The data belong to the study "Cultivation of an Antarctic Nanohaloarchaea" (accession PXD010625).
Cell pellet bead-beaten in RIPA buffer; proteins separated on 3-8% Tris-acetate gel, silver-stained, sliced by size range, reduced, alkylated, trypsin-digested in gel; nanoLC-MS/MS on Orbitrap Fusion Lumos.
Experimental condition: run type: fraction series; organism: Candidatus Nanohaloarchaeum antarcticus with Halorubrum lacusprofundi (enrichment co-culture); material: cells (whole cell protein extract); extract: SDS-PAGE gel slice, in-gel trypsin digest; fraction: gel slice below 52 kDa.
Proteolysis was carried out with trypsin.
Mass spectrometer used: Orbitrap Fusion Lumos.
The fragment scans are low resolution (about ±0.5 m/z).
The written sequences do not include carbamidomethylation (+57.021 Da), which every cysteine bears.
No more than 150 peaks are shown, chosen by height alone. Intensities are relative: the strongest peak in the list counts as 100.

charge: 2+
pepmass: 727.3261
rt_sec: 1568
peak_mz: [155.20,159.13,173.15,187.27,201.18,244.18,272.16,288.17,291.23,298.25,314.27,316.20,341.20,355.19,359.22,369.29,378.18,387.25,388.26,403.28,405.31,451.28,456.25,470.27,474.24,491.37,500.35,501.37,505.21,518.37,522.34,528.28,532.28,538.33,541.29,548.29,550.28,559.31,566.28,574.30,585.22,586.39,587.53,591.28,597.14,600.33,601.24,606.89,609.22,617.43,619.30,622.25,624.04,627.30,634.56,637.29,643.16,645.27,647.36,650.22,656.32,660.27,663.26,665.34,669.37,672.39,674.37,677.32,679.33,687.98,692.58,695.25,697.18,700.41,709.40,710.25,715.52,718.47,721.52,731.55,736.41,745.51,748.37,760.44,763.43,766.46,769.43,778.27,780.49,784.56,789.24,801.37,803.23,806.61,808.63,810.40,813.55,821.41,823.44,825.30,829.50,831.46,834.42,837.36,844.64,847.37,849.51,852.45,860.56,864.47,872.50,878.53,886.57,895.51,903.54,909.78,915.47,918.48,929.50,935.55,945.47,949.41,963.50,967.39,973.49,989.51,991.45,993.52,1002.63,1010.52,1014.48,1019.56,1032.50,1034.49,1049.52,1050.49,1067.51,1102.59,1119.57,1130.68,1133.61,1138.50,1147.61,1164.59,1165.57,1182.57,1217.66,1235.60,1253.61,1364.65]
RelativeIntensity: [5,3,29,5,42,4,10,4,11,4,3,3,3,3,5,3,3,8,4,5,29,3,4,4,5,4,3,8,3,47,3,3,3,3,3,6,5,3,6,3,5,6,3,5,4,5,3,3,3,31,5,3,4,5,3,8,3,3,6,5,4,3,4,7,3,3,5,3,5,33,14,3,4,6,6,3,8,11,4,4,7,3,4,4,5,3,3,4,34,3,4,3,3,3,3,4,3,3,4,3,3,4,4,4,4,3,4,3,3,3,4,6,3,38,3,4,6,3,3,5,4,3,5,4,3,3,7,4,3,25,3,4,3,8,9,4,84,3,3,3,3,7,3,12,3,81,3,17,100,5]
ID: AEADGDDYVLNGSK
P(correct): 99%
Next best: n/a
Formula: C60H92N16O26
Calculated monoisotopic mass: 1452.6369 Da
Precursor error: +0.5 ppm
Share of listed intensity explained: 57%
Bonds covered: 10 of 13
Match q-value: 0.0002
Fragment annotation: 173.15 a2+ | 201.18 b2+ | 244.18 a3+ | 272.16 b3+ | 291.23 y3+ | 359.22 a4+ | 369.29 b4-H2O+ | 405.31 y4+ | 500.35 y5-H2O+ | 501.37 y5-NH3+ | 518.37 y5+ | 541.29 b6-H2O+ | 559.31 b6+ | 617.43 y6+ | 656.32 b7-H2O+ | 674.37 b7+ | 718.47 prec-H2O++ | 763.43 y7-NH3+ | 780.49 y7+ | 837.36 b8+ | 878.53 y8-NH3+ | 895.51 y8+ | 918.48 b9-H2O+ | 993.52 y9-NH3+ | 1010.52 y9+ | 1049.52 b10+ | 1067.51 y10+ | 1164.59 y11-H2O+ | 1182.57 y11+ | 1235.60 y12-H2O+ | 1253.61 y12+ | 1364.65 y13-H2O+